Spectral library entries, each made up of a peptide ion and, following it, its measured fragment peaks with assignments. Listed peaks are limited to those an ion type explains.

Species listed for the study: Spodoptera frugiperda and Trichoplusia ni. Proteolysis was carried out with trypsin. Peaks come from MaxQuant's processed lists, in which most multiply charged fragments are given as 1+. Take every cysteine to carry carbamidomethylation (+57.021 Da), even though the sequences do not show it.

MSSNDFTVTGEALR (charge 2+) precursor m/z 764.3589
120.081	17 = immonium F
173.129	6 = int TV-CO
175.119	36 = y1
191.085	24 = a2
201.069	14 = b2-H2O
201.123	14 = int TV
202.083	13 = int SN
219.080	19 = b2
230.077	9 = int ND
288.099	12 = b3-H2O
288.203	6 = y2
299.098	6 = int SND-H2O
317.109	21 = int SND
359.239	24 = y3
404.140	14 = int SSND
518.155	6 = b5-NH3
535.180	8 = b5
545.304	37 = y5
646.352	82 = y6
745.421	60 = y7
846.468	100 = y8
993.535	61 = y9
1108.564	29 = y10
1222.605	17 = y11
1309.640	18 = y12
1396.674	6 = y13
Confidence: 0.99

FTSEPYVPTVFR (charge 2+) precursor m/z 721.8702
120.081	75 = immonium F
136.075	10 = immonium Y
171.076	8 = int TS-H2O
175.119	13 = y1
189.087	8 = int TS
199.071	6 = int SE-H2O
217.081	12 = int SE
221.128	32 = a2
231.112	25 = b2-H2O
233.128	16 = int PY-CO
249.123	21 = b2
261.123	35 = int PY
280.165	5 = int VPT-H2O
298.175	4 = int VPT
318.145	22 = b3-H2O
360.191	10 = int PYV
447.189	4 = b4-H2O
602.329	10 = y5-NH3
619.355	63 = y5
718.423	14 = y6
881.487	12 = y7
978.539	100 = y8
1107.582	5 = y9
1194.614	18 = y10
Confidence: 0.99

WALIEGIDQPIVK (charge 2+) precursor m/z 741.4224
129.102	51 = y1-H2O
130.086	23 = y1-NH3
147.113	48 = y1
159.092	32 = immonium W
230.130	37 = a2
258.125	100 = b2
300.156	21 = int IEG
371.208	40 = b3
456.319	48 = y4
869.511	24 = y8
998.553	27 = y9
Confidence: 0.98